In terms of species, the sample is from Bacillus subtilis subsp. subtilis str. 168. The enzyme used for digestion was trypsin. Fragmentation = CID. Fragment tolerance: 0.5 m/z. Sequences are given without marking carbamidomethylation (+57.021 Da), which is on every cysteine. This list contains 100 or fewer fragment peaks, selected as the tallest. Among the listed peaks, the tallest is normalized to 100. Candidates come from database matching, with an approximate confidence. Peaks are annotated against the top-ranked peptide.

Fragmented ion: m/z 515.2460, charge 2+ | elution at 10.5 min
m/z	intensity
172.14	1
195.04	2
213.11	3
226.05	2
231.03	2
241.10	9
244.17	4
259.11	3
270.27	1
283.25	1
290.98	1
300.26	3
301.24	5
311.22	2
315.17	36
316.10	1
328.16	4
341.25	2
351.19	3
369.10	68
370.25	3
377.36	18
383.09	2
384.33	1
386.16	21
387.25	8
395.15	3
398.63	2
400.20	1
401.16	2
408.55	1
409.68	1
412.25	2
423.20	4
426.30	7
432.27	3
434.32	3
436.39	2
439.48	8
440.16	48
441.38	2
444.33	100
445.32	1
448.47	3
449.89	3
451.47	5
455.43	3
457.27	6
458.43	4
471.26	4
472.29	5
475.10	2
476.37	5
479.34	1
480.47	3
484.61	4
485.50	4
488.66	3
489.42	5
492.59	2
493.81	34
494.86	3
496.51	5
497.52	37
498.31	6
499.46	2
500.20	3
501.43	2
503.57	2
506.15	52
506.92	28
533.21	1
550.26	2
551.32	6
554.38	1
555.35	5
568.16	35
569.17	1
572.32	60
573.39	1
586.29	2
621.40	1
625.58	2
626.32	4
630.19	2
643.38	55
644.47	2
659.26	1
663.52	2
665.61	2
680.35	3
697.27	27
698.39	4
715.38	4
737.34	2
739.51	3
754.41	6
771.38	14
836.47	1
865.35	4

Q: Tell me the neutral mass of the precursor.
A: 1028.477 Da, the result of (m/z minus 1.00728) times 2.

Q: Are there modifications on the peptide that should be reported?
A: Negative.

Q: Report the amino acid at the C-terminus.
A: That is lysine (K).

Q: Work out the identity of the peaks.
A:
b2-H2O	241.10
b2	259.11
y3	315.17
b3-H2O	369.10
y7-H2O 2+	377.36
y7 2+	386.16
y4-H2O	426.30
b4-H2O	440.16
y4	444.33
y4 13C	445.32
prec-H2O 2+	506.15
y5-NH3	555.35
y5	572.32
y5 13C	573.39
y6-NH3	626.32
y6	643.38
y6 13C	644.47
b6-H2O	697.27
b6-H2O 13C	698.39
b6	715.38
y7-NH3	754.41
y7	771.38
b8-H2O	865.35

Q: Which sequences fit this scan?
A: EEQAQEPAK
How sure: 0.99

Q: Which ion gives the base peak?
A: m/z 444.33 corresponds to y4, i.e. the last 4 residues (EPAK), charge 1+.